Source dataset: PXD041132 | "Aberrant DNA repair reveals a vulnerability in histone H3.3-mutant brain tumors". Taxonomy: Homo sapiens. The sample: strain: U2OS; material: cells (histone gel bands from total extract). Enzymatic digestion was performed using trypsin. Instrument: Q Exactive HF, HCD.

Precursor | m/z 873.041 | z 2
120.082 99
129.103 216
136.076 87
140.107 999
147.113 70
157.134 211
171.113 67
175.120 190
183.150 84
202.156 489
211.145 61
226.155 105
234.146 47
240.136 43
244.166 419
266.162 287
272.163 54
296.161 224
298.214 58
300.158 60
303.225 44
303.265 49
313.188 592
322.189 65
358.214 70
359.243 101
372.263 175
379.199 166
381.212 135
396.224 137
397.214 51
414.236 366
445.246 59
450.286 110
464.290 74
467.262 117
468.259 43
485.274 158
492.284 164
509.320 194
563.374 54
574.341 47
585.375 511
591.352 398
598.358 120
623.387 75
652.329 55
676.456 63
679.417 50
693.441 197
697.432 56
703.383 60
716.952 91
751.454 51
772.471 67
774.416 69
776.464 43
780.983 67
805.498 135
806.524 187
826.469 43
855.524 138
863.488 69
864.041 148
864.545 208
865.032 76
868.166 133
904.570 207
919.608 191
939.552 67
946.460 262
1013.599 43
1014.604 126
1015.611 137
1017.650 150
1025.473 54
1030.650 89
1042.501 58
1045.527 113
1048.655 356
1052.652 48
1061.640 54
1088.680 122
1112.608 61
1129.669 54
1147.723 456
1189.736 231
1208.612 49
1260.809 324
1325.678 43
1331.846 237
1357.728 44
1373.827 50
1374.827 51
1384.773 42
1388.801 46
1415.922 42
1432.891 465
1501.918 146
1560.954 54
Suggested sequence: K[+56.0262]QTALVELLK[+56.0262]HKPK 90%
Mods: propionylation on K1 and propionylation on K10 | Monoisotopic mass: 1744.0611 Da | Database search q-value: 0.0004 | From protein: Albumin (ALB, P02769) | Residues: 548-561 | Protein's organism: Bos taurus | Measured neutral mass: 1744.067 Da | Order taken from the database: none
Assignments: y1 147.113; y2 244.166; y3 372.263; y4 509.320; y5 693.441; y6 806.524; y7 919.608; y8 1048.655; y9 1147.723; y10 1260.809; y11 1331.846; y12 1432.891; y12(2+) 716.952; y13 1560.954; y13(2+) 780.983; b2 313.188; b3 414.236; b4 485.274; b5 598.358; b6 697.432; b7 826.469; b8 939.552; b11 1373.827; b12 1501.918; b12(2+) 751.454; y1-H2O 129.103; y2-H2O 226.155; y8-H2O 1030.650; y13-NH3(2+) 772.471; b2-NH3 296.161; b3-H2O 396.224; b3-NH3 397.214; b4-H2O 467.262; b6-H2O 679.417; a1 157.134; parent-H2O(2+) 864.041; internal HK 266.162; internal LK[+56.0262] 298.214; internal K[+56.0262]H 322.189; internal K[+56.0262]HK 450.286; parent-H2O(2+) iso1 864.545; b11 iso1 1374.827